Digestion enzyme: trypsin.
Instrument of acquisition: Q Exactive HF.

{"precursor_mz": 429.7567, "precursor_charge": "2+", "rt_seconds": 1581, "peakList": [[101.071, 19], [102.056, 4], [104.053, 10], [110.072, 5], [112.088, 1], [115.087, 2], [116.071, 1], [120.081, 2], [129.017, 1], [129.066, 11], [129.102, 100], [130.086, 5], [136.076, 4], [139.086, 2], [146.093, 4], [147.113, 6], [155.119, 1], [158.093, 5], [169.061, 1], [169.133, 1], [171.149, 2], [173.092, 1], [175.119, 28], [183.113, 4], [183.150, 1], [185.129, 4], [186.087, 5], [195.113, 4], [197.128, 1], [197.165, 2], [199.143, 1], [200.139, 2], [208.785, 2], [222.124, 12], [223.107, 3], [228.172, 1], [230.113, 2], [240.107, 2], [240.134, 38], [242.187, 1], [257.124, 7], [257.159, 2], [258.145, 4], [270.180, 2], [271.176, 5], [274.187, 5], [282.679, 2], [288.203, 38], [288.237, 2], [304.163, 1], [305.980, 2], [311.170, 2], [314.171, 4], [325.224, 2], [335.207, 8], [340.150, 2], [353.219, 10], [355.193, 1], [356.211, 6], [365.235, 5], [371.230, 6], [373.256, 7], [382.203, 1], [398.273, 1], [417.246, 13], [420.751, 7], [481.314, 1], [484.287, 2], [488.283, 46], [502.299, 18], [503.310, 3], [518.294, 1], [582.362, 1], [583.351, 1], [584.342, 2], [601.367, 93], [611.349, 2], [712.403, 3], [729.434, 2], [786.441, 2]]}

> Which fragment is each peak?
y_1 +R 175.119, y_2 +L 288.203, y_3 +E 417.246, y_4 +A 488.283, y_5 +L 601.367, y_6++ +K 365.235, b_2 +EK 258.145, b_3 +L 371.230, y_1-NH3 158.093, y_2-NH3 271.176, y_5-H2O 583.351, y_5-NH3 584.342, b_2-H2O 240.134, b_3-H2O 353.219, a_1 102.056, prec-H2O++ 420.751, int. LA 185.129, int. KL 242.187, int. LAE 314.171, imm. R-NH3 112.088

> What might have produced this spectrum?
1. EKLAELR, 0.99

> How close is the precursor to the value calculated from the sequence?
We calculate m/z 429.7558, so the error is +2.1 ppm.